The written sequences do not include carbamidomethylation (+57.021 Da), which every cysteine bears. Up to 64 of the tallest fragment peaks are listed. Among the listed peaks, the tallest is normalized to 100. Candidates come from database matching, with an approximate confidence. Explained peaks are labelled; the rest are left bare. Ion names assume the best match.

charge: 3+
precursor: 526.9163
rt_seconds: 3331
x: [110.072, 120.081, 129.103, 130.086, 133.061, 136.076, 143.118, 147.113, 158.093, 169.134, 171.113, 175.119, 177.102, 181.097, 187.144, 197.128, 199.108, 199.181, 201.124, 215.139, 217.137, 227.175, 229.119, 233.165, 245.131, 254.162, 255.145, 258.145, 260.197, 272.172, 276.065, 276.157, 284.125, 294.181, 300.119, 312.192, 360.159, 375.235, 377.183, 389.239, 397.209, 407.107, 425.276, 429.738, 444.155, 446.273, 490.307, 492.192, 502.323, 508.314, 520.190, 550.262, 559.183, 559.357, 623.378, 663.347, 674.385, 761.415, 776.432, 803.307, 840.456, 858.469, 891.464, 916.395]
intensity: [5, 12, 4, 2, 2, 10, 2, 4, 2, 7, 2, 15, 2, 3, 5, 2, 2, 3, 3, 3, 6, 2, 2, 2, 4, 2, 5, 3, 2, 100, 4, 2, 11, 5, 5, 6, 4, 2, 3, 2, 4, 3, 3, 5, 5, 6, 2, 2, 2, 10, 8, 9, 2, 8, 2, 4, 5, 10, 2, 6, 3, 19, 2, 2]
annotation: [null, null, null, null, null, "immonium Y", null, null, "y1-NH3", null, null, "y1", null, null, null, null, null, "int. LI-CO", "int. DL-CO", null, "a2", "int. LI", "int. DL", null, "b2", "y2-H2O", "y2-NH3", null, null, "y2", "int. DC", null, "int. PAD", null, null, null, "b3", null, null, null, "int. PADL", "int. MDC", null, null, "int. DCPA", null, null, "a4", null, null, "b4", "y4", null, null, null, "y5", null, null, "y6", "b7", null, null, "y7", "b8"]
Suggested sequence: IMDCPADLIYDPR (99%)
Modified residues: only the fixed ones; Share of listed intensity explained: 57%; Backbone bonds with an ion: 9 of 12; Observed mass: 1577.727 Da

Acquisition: Digestion was done with trypsin. The spectra were recorded with HCD fragmentation.